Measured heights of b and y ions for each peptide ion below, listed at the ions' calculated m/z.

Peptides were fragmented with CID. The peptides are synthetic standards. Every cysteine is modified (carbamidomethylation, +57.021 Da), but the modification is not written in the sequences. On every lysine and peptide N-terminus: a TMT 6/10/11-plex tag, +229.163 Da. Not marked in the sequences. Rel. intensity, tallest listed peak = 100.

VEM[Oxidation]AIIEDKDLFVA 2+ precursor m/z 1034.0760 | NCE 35
329.24 <1> = b1
449.28 <2> = y4
458.28 <3> = b2
518.80 <2> = y7²⁺
605.32 <4> = b3
676.35 <7> = b4
696.40 <3> = y10²⁺
731.92 <3> = y11²⁺
752.43 <9> = b9²⁺
789.44 <15> = b5
805.44 <10> = y12²⁺
809.94 <42> = b10²⁺
866.48 <26> = b11²⁺
869.96 <6> = y13²⁺
902.52 <22> = b6
921.56 <39> = y6
940.02 <80> = b12²⁺
989.55 <100> = b13²⁺
1146.59 <20> = b8
1165.63 <10> = y8
1278.71 <11> = y9
1391.80 <5> = y10
1462.84 <4> = y11
1503.85 <2> = b9
1609.87 <3> = y12
1618.88 <1> = b10

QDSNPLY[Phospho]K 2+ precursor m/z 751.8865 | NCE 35
358.23 <15> = b1
376.28 <29> = y1
415.22 <1> = y4²⁺
472.25 <5> = y5²⁺
473.26 <99> = b2
515.76 <1> = y6²⁺
560.29 <14> = b3
619.31 <13> = y2
674.33 <99> = b4
732.39 <6> = y3
771.38 <4> = b5
829.44 <100> = y4
884.47 <10> = b6
943.49 <18> = y5
1030.52 <87> = y6
1127.50 <25> = b7
1145.54 <23> = y7

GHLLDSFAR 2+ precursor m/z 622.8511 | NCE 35
246.16 <1> = y2
287.19 <5> = b1
325.71 <1> = b4²⁺
383.23 <4> = b5²⁺
393.22 <1> = y3
424.25 <10> = b2
426.74 <7> = b6²⁺
479.76 <2> = y8²⁺
480.26 <100> = y4
500.28 <2> = b7²⁺
535.80 <4> = b8²⁺
537.33 <11> = b3
595.28 <7> = y5
650.42 <8> = b4
708.37 <8> = y6
765.45 <100> = b5
821.45 <7> = y7
852.48 <2> = b6
958.51 <7> = y8
999.55 <5> = b7
1070.58 <13> = b8

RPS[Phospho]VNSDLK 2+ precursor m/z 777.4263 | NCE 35
375.20 <1> = b4²⁺
376.28 <15> = y1
386.27 <57> = b1
475.74 <1> = b6²⁺
483.32 <2> = b2
489.36 <100> = y2
536.27 <1> = y7²⁺
589.79 <14> = b8²⁺
604.39 <12> = y3
650.32 <9> = b3
691.42 <10> = y4
749.39 <18> = b4
805.46 <24> = y5
863.43 <9> = b5
904.53 <18> = y6
950.47 <3> = b6
1065.49 <52> = b7
1071.53 <25> = y7
1168.58 <39> = y8
1178.58 <8> = b8

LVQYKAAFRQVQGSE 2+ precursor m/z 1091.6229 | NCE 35
343.25 <12> = b1
442.32 <14> = b2
570.38 <17> = b3
616.89 <7> = b7²⁺
690.43 <5> = b8²⁺
725.40 <2> = y11²⁺
733.44 <10> = b4
768.48 <29> = b9²⁺
803.40 <17> = y7
832.51 <19> = b10²⁺
882.04 <12> = b11²⁺
920.50 <31> = y14²⁺
946.07 <38> = b12²⁺
950.47 <26> = y8
974.58 <10> = b13²⁺
1018.10 <100> = b14²⁺
1021.51 <19> = y9
1161.74 <12> = b6
1232.78 <19> = b7
1379.85 <12> = b8
1449.80 <19> = y11
1535.95 <2> = b9
1612.86 <12> = y12
1664.00 <2> = b10
1740.92 <10> = y13
1763.07 <2> = b11
1839.99 <14> = y14

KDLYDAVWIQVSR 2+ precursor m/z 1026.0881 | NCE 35
489.28 <4> = y4
582.84 <11> = b6²⁺
587.43 <13> = b1
602.36 <4> = y5
618.82 <3> = y10²⁺
632.37 <14> = b7²⁺
702.46 <45> = b2
725.41 <13> = b8²⁺
781.95 <10> = b9²⁺
788.44 <11> = y6
815.54 <6> = b3
845.98 <15> = b10²⁺
887.51 <5> = y7
895.52 <5> = b11²⁺
939.03 <8> = b12²⁺
958.55 <100> = y8
978.60 <10> = b4
1073.57 <9> = y9
1093.63 <86> = b5
1164.67 <9> = b6
1236.64 <9> = y10
1263.73 <17> = b7
1349.72 <37> = y11
1449.81 <6> = b8
1464.75 <16> = y12
1562.90 <6> = b9
1690.96 <2> = b10
1790.03 <2> = b11
1877.06 <5> = b12

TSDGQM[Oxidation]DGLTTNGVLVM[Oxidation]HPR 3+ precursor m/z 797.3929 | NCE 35
272.17 <36> = y2
331.22 <7> = b1
409.23 <21> = y3
519.78 <29> = y9²⁺
533.28 <36> = b3
556.27 <43> = y4
620.83 <7> = y11²⁺
655.33 <50> = y5
677.37 <14> = y12²⁺
705.88 <36> = y13²⁺
718.36 <50> = b5
768.42 <100> = y6
836.91 <14> = y15²⁺
865.39 <21> = b6
867.49 <21> = y7
924.51 <43> = y8
929.45 <29> = y17²⁺
980.42 <36> = b7
986.96 <14> = y18²⁺
1037.44 <36> = b8
1038.55 <43> = y9
1060.00 <21> = b18²⁺
1139.60 <29> = y10
1150.52 <43> = b9
1240.65 <14> = y11
1251.57 <14> = b10